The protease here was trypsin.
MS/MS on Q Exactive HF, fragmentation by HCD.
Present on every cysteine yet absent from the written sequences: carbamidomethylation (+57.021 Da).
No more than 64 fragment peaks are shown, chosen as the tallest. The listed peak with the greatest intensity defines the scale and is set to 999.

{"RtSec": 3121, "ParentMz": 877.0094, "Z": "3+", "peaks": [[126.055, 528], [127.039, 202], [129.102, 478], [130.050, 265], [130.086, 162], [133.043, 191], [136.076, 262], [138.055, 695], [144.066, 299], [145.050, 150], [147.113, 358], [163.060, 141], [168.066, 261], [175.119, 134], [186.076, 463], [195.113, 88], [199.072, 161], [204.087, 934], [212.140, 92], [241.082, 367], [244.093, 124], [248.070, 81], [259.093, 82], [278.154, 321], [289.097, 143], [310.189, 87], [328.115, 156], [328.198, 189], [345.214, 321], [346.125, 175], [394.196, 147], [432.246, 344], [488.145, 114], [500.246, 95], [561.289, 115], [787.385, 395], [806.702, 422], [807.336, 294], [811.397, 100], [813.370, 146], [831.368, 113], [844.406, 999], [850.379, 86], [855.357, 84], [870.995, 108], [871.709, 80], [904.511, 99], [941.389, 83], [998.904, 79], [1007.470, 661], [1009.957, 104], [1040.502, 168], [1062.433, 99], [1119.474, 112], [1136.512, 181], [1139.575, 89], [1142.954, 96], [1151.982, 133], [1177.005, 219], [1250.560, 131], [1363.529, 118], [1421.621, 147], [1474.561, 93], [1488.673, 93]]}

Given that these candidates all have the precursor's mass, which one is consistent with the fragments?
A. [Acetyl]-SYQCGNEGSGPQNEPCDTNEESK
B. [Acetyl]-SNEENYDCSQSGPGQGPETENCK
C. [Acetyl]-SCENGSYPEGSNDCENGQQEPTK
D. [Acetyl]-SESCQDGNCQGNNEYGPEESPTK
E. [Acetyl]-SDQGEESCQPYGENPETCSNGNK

Option: D; peptide: [Acetyl]-SESCQDGNCQGNNEYGPEESPTK. b and y ions matched in the spectrum: 2 for A, 5 for B, 5 for C, 16 for D and 2 for E.

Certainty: 99%
Peak assignments:
ion	m/z
y1 +K	147.113
y3 +PT	345.214
y4 +S	432.246
y5 +E	561.289
y7 +PE	787.385
y7^2	394.196
y8 +G	844.406
y9 +Y	1007.470
y10 +E	1136.512
y11 +N	1250.560
y13 +GN	1421.621
y15^2 +CQ	855.357
y19^2	1062.433
b1 +[Acetyl]-S	130.050
b2 +E	259.093
b3 +S	346.125
y1-18	129.102
y1-17	130.086
b2-18	241.082
b3-18	328.115
b4-18	488.145
QD internal	244.093
SC internal	248.070
CQ internal	289.097
imm C(cam)	133.043
imm Y	136.076
Another precursor seems to contribute: KAQPEQETQVQDECQSHDVDMK/3 at m/z 877.39, with y2 278.154, b3 328.198, b7 811.397, y7 831.368, b9 1040.502, b10 1139.575, y11 1363.529